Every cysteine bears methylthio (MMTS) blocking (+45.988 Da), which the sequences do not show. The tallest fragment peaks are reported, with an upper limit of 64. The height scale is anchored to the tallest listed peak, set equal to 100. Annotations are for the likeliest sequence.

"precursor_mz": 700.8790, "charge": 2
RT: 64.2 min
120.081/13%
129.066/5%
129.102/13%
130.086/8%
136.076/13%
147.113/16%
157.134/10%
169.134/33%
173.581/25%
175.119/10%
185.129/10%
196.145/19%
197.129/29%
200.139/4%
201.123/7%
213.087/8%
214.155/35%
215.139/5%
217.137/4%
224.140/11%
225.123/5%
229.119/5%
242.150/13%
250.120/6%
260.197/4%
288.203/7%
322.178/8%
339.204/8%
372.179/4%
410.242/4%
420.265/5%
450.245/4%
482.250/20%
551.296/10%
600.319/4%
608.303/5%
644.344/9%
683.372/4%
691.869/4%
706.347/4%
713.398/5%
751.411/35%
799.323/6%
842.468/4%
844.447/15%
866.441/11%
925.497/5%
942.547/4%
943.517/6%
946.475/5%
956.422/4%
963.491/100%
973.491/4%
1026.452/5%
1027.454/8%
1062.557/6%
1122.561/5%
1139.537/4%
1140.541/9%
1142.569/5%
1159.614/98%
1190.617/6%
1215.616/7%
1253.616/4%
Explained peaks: imm F at 120.081 | internal PV-CO at 169.134 | y1 at 175.119 | internal PV at 197.129 | internal SI at 201.123 | internal PD at 213.087 | a2 at 214.155 | internal IT at 215.139 | b2-H2O at 224.140 | b2-NH3 at 225.123 | b2 at 242.150 | b3-NH3 at 322.178 | b3 at 339.204 | b4-H2O at 420.265 | y4 at 450.245 | y9++ at 482.250 | y5 at 551.296 | y7 at 751.411 | y8 at 866.441 | y9 at 963.491 | y10 at 1062.557 | y11 at 1159.614
Rank 1: QLPVPDSITGFAR
Probability correct: 0.99
Modified residues: none
Elemental formula: C63H101N17O19
Mass error: -1.8 ppm
Share of listed intensity explained: 62%
Bonds covered: 8 of 12
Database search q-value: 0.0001
Organism: Mus musculus
Residues the ladder does not order: Q1-L2, S7-I8, G10-A12

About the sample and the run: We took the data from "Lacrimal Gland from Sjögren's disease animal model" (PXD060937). The sample derives from Mus musculus. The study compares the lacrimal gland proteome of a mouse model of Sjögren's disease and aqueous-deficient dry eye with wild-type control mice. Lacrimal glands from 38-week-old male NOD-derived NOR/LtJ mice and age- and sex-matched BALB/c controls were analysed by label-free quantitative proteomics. Proteolysis: trypsin. Setup: Orbitrap Fusion ETD, HCD.